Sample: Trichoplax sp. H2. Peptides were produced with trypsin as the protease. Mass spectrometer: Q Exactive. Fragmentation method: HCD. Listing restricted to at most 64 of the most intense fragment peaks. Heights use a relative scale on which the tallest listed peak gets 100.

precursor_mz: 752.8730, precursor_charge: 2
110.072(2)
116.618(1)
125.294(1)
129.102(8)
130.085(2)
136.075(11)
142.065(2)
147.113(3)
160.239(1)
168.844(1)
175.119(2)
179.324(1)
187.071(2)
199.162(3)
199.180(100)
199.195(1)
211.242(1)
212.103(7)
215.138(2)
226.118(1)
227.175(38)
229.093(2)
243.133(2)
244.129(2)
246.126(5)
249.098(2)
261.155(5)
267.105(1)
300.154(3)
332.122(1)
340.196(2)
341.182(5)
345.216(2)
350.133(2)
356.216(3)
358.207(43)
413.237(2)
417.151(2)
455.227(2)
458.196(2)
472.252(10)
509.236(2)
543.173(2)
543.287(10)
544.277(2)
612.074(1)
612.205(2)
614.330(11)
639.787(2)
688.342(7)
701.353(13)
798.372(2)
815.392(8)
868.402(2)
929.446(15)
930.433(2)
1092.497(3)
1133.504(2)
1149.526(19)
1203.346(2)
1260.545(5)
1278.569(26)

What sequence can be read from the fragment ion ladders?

Precursor (2+) at m/z 752.8730: neutral mass 1503.731 Da.

y series from the C-terminal end, starting value H2O + H+ (19.018):
y1 147.113: +128.095 = K
y2 261.155: +114.042 = N
y3 358.207: +97.052 = P
y4 472.252: +114.045 = N
y5 543.287: +71.035 = A
y6 614.330: +71.043 = A
y7 701.353: +87.023 = S
y8 815.392: +114.039 = N
y9 929.446: +114.054 = N
y10 1092.497: +163.051 = Y
y11 1149.526: +57.029 = G
y12 1278.569: +129.043 = E
From the end of the y ladder to the whole peptide (MH+): 226.17 = a gap consistent with L/I + L/I

b series, N-terminal end first, starting from the mass of a proton (1.007):
b2 227.175: +226.168 = a gap consistent with L/I + L/I
b3 356.216: +129.041 = E
b4 413.237: +57.021 = G

Putting the steps together: {226.168}EGYNNSAANPNK. This is not a full sequence.

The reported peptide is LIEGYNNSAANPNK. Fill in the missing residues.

LI accounts for the 226.168 gap (calc. 226.168).
Whole peptide: calculated 1503.732 Da, measured 1503.731.

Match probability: 0.99
Fragment matches: 147.113 is y1, 261.155 is y2, 358.207 is y3, 472.252 is y4, 543.287 is y5, 614.330 is y6, 701.353 is y7, 815.392 is y8, 929.446 is y9, 1092.497 is y10, 1149.526 is y11, 1278.569 is y12, 639.787 is y12^2+, 227.175 is b2, 356.216 is b3, 413.237 is b4, 129.102 is y1-H2O, 130.085 is y1-NH3, 244.129 is y2-NH3, 340.196 is y3-H2O, 341.182 is y3-NH3, 455.227 is y4-NH3, 798.372 is y8-NH3, 1260.545 is y12-H2O, 199.180 is a2, 187.071 is int EG, 212.103 is int NP, 215.138 is int IE-CO, 229.093 is int NN, 243.133 is int IE, 300.154 is int IEG, 332.122 is int EGY-H2O, 350.133 is int EGY, 136.075 is imm. Y